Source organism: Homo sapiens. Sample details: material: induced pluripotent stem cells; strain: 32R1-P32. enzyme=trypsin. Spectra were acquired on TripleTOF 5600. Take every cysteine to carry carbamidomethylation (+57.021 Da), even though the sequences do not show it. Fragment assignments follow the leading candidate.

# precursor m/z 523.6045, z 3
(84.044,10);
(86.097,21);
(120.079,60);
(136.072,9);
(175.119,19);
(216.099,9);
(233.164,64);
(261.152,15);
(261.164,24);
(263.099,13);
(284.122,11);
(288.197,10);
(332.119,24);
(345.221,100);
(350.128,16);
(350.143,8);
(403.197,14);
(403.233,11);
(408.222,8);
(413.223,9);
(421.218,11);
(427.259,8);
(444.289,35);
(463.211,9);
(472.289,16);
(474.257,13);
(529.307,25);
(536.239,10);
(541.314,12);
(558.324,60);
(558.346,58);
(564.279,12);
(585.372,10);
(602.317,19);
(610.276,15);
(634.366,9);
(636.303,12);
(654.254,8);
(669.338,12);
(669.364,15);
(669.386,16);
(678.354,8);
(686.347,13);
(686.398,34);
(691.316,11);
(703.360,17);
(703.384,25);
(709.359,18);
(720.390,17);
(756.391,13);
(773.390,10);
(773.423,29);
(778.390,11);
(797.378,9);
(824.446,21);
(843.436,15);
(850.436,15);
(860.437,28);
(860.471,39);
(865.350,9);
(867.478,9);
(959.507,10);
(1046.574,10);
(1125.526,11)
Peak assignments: 345.221 is y3, 233.164 is a2, 120.079 is imm(F), 558.346 is y5, 860.471 is y8, 444.289 is y4, 686.398 is y6, 773.423 is y7, 261.164 is b2, 86.097 is imm(L/I), 175.119 is y1, 709.359 is b6, 610.276 is b5, 669.364 is y6-NH3, 843.436 is y8-NH3, 756.391 is y7-NH3, 541.314 is y5-NH3, 778.390 is b7-H2O, 1125.526 is b10, 84.044 is imm(Q-NH3), 288.197 is y2, 1046.574 is y10, 216.099 is SQ internal, 408.222 is b3, 427.259 is y4-NH3
Suggested sequence: FLFDSVSSQNVGLR - 99%
Modified residues: none
Elemental formula: C70H109N19O22
Error: -5.0 ppm
Matched intensity: 53%
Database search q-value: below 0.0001
Measured neutral mass: 1567.792 Da